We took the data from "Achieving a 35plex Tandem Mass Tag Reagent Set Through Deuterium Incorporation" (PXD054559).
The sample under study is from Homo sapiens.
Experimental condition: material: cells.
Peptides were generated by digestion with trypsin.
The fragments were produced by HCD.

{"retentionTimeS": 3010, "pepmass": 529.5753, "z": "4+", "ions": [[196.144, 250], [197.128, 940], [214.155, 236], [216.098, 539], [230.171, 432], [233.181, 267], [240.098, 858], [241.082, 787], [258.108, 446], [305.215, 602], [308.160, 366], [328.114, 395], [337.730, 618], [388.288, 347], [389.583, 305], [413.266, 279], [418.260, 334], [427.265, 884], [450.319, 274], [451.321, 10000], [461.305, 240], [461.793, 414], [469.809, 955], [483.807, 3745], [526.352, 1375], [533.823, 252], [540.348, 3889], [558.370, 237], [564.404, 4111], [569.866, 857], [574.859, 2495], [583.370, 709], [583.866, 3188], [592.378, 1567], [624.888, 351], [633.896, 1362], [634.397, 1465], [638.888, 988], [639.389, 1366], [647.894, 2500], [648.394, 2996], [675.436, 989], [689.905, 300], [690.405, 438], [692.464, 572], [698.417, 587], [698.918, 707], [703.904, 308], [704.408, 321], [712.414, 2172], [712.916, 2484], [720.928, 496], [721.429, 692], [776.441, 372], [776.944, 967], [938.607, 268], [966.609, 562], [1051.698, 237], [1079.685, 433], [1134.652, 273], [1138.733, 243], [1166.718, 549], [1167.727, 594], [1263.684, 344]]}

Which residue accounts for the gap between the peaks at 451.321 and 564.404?
Observed difference: 113.083. Matching residue: leucine or isoleucine (L/I). Residue mass: 113.084.

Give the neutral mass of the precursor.
M = (m/z − 1.00728) × 4 = 2114.272 Da.

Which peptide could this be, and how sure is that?
(+304.21)-PRPPTLLSQEQIK(+304.21) (prob. 99%)

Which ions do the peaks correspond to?
  216.098 int. SQ
  240.098 int. QE-H2O
  258.108 int. QE
  305.215 intact tag
  418.260 b5-H2O++
  427.265 b5++
  451.321 y1
  483.807 b6++
  540.348 b7++
  558.370 b2
  564.404 y2
  574.859 b8-H2O++
  583.866 b8++
  638.888 b9-H2O++
  639.389 b9-H2O++ isotope
  647.894 b9++
  648.394 b9++ isotope
  675.436 y3-NH3
  692.464 y3
  703.904 b10-NH3++
  704.408 b10-NH3++ isotope
  712.414 b10++
  712.916 b10++ isotope
  776.441 b11++
  938.607 a6
  966.609 b6
  1051.698 a7
  1079.685 b7
  1138.733 a8
  1166.718 b8
  1167.727 b8 isotope

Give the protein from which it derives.
Eukaryotic translation initiation factor 3 subunit B (EIF3B, P55884), residues 706 to 718.